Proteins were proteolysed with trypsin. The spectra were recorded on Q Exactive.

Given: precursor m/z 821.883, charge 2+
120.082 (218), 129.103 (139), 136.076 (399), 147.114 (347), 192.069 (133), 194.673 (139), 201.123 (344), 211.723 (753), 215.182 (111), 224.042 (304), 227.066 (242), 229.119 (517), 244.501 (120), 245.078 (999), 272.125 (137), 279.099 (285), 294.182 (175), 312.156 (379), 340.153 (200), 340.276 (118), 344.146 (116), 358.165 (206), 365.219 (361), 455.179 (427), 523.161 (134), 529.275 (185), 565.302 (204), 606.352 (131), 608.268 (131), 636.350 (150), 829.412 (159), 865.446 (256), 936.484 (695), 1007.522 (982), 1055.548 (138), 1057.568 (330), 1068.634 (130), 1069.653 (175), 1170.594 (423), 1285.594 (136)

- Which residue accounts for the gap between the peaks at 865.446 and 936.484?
  Here the gap is 71.038, a match for alanine (A) with its residue mass of 71.037.

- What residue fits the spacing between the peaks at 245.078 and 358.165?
  Peak-to-peak difference 113.087; matches leucine or isoleucine (L/I), residue mass 113.084.

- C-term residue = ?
  Lysine (K)

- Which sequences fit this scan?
  EDIDYAAQTAAEAFK, confident

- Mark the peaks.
  imm(F) (120.082) | y(1)-H2O (129.103) | imm(Y) (136.076) | y(1) (147.114) | int(DI-CO) (201.123) | b(2)-H2O (227.066) | int(DI) (229.119) | b(2) (245.078) | int(AAE) (272.125) | int(DY) (279.099) | y(2) (294.182) | b(3)-H2O (340.153) | int(DID) (344.146) | b(3) (358.165) | y(3) (365.219) | b(4)-H2O (455.179) | y(5) (565.302) | y(8) (865.446) | y(9) (936.484) | y(10) (1007.522) | y(11) (1170.594)

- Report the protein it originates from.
  Malonate-semialdehyde dehydrogenase (iolA, P42412), residues 44 to 58.

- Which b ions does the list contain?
  b2 and b3.